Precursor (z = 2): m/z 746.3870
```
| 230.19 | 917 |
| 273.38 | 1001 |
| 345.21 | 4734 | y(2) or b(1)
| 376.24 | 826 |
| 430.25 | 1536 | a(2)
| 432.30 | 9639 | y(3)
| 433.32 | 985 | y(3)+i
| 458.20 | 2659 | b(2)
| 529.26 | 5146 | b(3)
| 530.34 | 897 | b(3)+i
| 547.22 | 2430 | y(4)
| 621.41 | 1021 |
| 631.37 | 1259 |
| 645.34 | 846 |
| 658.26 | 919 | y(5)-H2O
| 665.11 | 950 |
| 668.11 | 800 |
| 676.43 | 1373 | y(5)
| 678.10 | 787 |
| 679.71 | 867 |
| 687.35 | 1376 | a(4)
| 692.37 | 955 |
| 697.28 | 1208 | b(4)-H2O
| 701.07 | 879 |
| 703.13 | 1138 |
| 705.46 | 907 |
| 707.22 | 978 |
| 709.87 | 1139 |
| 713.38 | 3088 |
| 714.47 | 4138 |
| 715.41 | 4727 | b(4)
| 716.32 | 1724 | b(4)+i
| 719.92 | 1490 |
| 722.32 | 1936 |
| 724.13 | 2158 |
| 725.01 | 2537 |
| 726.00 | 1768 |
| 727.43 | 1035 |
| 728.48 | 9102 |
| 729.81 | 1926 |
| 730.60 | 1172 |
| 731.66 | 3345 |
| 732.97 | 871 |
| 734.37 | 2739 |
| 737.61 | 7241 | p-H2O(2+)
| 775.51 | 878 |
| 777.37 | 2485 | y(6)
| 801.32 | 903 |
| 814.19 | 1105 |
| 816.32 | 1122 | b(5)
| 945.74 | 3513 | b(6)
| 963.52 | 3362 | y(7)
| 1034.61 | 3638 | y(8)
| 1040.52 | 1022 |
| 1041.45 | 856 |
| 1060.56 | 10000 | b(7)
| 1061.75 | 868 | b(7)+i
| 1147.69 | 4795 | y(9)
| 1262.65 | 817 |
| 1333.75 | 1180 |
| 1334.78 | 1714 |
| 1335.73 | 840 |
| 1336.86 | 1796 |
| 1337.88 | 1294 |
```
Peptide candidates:
  (tmt)-DIAWTEDSK(ac)R, 0.99
Mods: a TMT 6/10/11-plex tag on the N-terminus and acetylation on K9
Calculated mass: 1490.7568 Da
Mass error: +1.8 ppm
Share of listed intensity explained: 54%
Backbone bonds with an ion: 7 of 9
Protein match: WD repeat-containing protein 1 (WDR1, O75083)
Residues: 107-116
Precursor neutral mass: 1490.759 Da
Residues whose order the peaks leave open: S8-R10

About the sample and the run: In terms of species, the sample is from Homo sapiens. Sample details: material: cells; health: high grade serous ovarian cancer; extract: acetyl-lysine peptide enrichment (acetylome); multiplexed conditions: cell line pairs (platinum-sensitive and resistant), carboplatin 8 h, 24 h or vehicle, plus bridge channel. Proteolysis was carried out with trypsin. Which instrument and fragmentation? Orbitrap Fusion and CID. The fragment scans are low resolution (about ±0.5 m/z).